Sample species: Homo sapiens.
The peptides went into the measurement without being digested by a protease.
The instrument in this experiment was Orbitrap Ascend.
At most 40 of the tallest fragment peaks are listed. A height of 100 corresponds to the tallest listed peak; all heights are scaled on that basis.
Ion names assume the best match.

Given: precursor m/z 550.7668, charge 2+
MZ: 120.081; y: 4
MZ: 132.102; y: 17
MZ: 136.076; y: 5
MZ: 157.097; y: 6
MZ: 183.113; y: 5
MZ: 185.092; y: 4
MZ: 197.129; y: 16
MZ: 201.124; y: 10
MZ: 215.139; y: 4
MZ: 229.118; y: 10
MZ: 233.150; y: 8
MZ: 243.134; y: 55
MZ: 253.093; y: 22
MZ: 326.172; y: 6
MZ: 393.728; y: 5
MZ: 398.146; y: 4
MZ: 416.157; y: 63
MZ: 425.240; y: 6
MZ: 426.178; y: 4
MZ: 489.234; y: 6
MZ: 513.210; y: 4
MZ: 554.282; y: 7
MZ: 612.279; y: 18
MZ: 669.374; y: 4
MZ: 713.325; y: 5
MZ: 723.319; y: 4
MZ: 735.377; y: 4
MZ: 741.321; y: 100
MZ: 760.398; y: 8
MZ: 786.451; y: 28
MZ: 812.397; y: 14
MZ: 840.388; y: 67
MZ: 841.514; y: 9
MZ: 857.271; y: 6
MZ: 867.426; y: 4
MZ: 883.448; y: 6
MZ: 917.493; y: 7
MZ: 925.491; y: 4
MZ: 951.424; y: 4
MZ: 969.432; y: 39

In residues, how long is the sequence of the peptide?
9 residues in total.

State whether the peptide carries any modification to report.
No, there is none to report.

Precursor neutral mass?
It comes to 1099.519 Da, via (m/z − 1.00728) × 2.

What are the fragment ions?
y1 +L (132.10), b2 +DH (253.09), b3 +Y (416.16), b4 +P (513.21), b5 +V (612.28), b6 +E (741.32), b7 +V (840.39), b8 +E (969.43), y2-H2O (243.13), b3-H2O (398.15), b8-H2O (951.42), a6 (713.33), a7 (812.40), int PV (197.13), int VE-CO (201.12), int VE (229.12), int PVE (326.17), int PVEV (425.24), int YPVE (489.23), int PVEVE (554.28), imm. Y (136.08)

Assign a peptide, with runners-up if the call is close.
DHYPVEVEL
Probability correct: 99%

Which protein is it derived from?
Deoxyribonuclease-1-like 1 (DNASE1L1, P49184), residues 264 to 272.